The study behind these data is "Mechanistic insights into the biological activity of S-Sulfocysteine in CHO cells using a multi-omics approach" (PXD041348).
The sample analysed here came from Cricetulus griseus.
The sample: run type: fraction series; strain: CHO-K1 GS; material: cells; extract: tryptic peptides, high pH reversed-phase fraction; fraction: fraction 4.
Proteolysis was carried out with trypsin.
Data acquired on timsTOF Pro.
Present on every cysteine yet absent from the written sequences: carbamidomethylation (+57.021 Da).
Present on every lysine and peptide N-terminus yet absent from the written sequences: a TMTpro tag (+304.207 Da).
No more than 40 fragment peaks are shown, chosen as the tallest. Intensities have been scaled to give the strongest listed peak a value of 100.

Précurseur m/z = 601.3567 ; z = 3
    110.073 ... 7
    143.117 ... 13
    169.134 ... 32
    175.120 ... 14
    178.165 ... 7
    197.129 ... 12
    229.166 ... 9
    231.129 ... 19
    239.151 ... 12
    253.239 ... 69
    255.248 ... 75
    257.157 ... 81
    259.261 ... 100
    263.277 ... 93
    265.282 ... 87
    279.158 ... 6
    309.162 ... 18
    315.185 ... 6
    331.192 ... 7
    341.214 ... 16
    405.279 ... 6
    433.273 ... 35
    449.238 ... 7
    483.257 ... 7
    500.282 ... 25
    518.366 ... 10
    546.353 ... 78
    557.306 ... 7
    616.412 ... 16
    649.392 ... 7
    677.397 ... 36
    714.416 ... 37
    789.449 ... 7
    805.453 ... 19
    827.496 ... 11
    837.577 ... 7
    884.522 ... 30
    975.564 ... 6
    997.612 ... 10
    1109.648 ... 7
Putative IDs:
* QLMQLGLLTPVER	confident, 99%
Mods: only the fixed ones | Theoretical neutral mass: 1801.0456 Da | Precursor error: +1.5 ppm | Intensity explained: 32% | Bonds covered: 9 of 12 | Observed mass: 1801.048 Da | Residues the ladder does not order: L8-T9, P10-E12
Fragment assignments:
| m/z | ion |
|---|---|
| 175.120 | y1 |
| 500.282 | y4 |
| 714.416 | y6 |
| 827.496 | y7 |
| 884.522 | y8 |
| 997.612 | y9 |
| 433.273 | b1 |
| 546.353 | b2 |
| 677.397 | b3 |
| 805.453 | b4 |
| 975.564 | b6 |
| 483.257 | y4-NH3 |
| 405.279 | a1 |
| 518.366 | a2 |
| 649.392 | a3 |